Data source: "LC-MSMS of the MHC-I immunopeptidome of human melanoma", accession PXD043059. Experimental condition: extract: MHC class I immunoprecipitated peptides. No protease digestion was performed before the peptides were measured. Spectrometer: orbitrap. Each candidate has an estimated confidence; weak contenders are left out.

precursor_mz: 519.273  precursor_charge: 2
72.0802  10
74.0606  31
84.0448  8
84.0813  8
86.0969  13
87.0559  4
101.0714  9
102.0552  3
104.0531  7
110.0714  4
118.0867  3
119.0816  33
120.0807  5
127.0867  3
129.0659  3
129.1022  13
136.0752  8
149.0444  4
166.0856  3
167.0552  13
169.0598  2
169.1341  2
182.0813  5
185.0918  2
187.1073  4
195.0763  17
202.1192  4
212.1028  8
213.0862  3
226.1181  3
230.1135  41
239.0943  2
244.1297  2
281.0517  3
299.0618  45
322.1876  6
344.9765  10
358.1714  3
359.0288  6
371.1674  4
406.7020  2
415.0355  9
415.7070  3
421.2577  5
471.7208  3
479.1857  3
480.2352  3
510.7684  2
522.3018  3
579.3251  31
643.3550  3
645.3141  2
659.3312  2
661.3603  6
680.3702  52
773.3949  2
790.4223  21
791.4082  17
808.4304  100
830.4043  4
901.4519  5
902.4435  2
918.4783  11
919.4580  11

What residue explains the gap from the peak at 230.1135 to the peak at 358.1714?
For a gap of 128.0579, the match is glutamine (Q), with residue mass 128.0586.

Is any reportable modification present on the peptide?
No.

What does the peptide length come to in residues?
9 residues long.

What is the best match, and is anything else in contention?
TQQTGTVRF - 0.99

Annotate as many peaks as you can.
{"72.0802": "imm(V)", "74.0606": "a1", "84.0448": "imm(Q-NH3)", "101.0714": "imm(Q)", "120.0807": "imm(F)", "166.0856": "y1", "202.1192": "a2", "212.1028": "b2-H2O", "213.0862": "b2-NH3", "230.1135": "b2", "322.1876": "y2", "358.1714": "b3", "421.2577": "y3", "522.3018": "y4", "579.3251": "y5", "680.3702": "y6", "790.4223": "y7-H2O", "791.4082": "y7-NH3", "808.4304": "y7", "918.4783": "y8-H2O", "919.4580": "y8-NH3"}

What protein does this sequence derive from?
Protein fem-1 homolog B (FEM1B, Q9UK73), residues 73 to 81.

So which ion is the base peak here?
Peak m/z 808.4304 -> y7: the last 7 residues (QTGTVRF), charge 1+.